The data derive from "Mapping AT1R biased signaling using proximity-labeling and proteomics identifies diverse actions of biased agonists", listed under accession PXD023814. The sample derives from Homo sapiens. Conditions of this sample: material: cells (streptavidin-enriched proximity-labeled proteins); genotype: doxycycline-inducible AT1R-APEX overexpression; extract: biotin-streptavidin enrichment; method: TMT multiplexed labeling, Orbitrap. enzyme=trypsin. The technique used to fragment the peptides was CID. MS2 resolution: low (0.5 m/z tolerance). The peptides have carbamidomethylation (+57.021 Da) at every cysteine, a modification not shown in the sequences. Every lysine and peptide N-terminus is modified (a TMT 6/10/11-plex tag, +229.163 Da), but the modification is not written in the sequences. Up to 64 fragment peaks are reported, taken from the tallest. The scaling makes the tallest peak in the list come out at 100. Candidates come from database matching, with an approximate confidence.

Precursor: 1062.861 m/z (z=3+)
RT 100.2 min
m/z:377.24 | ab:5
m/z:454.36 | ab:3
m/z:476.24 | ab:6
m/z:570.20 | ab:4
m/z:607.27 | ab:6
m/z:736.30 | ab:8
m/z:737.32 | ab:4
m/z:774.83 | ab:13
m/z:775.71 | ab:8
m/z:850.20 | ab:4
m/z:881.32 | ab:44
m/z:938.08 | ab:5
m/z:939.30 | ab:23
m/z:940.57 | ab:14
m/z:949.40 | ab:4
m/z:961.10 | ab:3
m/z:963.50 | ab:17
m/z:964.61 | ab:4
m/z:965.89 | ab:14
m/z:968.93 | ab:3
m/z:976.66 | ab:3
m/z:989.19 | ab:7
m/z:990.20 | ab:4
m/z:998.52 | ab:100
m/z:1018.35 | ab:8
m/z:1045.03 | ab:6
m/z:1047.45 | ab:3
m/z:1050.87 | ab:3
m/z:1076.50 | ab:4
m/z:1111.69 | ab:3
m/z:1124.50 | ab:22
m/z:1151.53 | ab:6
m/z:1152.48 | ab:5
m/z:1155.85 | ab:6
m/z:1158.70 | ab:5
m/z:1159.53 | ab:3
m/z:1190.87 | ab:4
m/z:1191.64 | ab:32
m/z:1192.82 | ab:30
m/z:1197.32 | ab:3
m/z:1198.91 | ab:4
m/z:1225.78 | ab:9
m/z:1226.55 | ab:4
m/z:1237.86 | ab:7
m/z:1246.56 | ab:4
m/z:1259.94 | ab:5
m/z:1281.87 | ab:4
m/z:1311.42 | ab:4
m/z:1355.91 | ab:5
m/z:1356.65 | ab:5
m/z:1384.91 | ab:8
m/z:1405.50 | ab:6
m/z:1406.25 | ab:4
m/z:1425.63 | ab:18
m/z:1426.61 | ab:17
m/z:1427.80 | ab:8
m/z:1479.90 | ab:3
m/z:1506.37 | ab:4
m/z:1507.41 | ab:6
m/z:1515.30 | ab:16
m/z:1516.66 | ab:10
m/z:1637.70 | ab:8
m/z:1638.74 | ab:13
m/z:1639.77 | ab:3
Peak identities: 939.30 (y7) | 1151.53 (y9) | 1638.74 (y13) | 998.52 (y14++) | 377.24 (b1) | 476.24 (b2) | 607.27 (b3) | 736.30 (b4) | 963.50 (b7) | 1076.50 (b8) | 1191.64 (b9) | 774.83 (b10++) | 881.32 (b12++) | 1018.35 (b14++) | 1124.50 (b16++) | 1246.56 (b18++) | 737.32 (b4 isotope) | 964.61 (b7 isotope) | 1152.48 (y9 isotope) | 1192.82 (b9 isotope) | 1639.77 (y13 isotope)
Candidate sequences:
- FVMEGGLLDKPDN[Deamidated]CPDMLFELMR 80%
- anything else 20%